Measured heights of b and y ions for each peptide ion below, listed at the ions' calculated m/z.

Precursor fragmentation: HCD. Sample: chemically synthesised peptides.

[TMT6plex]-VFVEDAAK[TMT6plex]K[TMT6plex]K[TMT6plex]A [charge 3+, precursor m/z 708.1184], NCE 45
329.239:100.0 b1
447.313:20.0 y2
476.307:55.0 b2
575.375:21.0 b3
581.418:6.0 y4++
616.937:10.0 y5++
652.455:27.0 y6++
704.418:13.0 b4
709.969:3.0 y7++
774.490:5.0 y8++
804.571:16.0 y3
819.445:40.0 b5
890.482:11.0 b6
897.558:7.0 y10++
961.519:6.0 b7
1318.777:4.0 b8

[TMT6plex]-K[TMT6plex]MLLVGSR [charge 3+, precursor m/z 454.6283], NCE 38
175.119:100.0 y1
262.151:2.0 y2
294.218:21.0 b1++
319.172:10.0 y3
359.738:35.0 b2++
416.280:65.0 b3++
418.241:17.0 y4
472.822:59.0 b4++
522.356:22.0 b5++
531.325:19.0 y5
550.867:22.0 b6++
587.428:4.0 b1
594.383:14.0 b7++
644.409:13.0 y6
775.449:15.0 y7
831.553:3.0 b3
944.637:2.0 b4

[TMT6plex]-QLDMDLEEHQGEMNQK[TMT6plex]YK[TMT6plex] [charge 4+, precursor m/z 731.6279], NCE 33
358.229:7.0 b1
376.276:10.0 y1
448.802:2.0 y3++
471.313:4.0 b2
512.831:5.0 y4++
539.339:4.0 y2
569.853:8.0 y5++
574.312:28.0 y10+++
586.340:15.0 b3
617.326:10.0 y11+++
635.373:15.0 y6++
660.340:3.0 y12+++
670.821:22.0 b9++
698.035:28.0 y13+++
699.894:13.0 y7++
717.380:7.0 b4
728.405:100.0 y8++
734.851:25.0 b10++
736.377:5.0 y14+++
763.361:3.0 b11++
780.057:6.0 y15+++
792.434:61.0 y9++
795.724:2.0 b16+++
827.883:4.0 b12++
832.407:34.0 b5
856.094:4.0 y17+++
860.964:20.0 y10++
925.485:6.0 y11++
945.491:11.0 b6
1046.548:3.0 y13++
1074.534:14.0 b7
1203.576:17.0 b8

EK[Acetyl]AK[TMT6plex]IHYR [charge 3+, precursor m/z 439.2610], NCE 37
175.119:54.0 y1
238.124:31.0 y3++
294.666:5.0 y4++
300.155:9.0 b2
338.182:44.0 y2
371.193:3.0 b3
473.295:41.0 y5++
475.241:70.0 y3
508.814:100.0 y6++
571.332:5.0 b7++
588.325:32.0 y4
593.867:15.0 y7++
728.450:3.0 b4

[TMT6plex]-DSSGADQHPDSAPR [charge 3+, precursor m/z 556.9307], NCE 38
175.119:15.0 y1
272.172:5.0 y2
321.664:8.0 y6++
343.209:7.0 y3
345.197:3.0 b1
390.193:7.0 y7++
430.241:45.0 y4
432.229:3.0 b2
514.236:8.0 b8++
519.261:6.0 b3
545.268:12.0 y5
576.283:11.0 b4
620.276:5.0 b10++
642.321:100.0 y6
647.320:16.0 b5
762.347:60.0 b6
779.379:14.0 y7
890.405:44.0 b7

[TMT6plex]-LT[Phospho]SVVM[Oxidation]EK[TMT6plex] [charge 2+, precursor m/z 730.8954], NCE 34
343.254:100.0 b1
376.276:76.0 y1
505.318:32.0 y2
524.268:38.0 b2
611.300:9.0 b3
652.354:25.0 y3
710.369:26.0 b4
751.422:28.0 y4
809.437:17.0 b5
850.491:13.0 y5
937.523:73.0 y6

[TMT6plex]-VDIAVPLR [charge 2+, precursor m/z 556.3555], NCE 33
175.119:100.0 y1
288.203:1.0 y2
329.239:27.0 b1
385.256:19.0 y3
444.266:73.0 b2
484.324:6.0 y4
555.361:9.0 y5
557.350:17.0 b3
628.387:41.0 b4
668.445:40.0 y6
727.455:49.0 b5
783.472:18.0 y7
824.508:4.0 b6
937.592:12.0 b7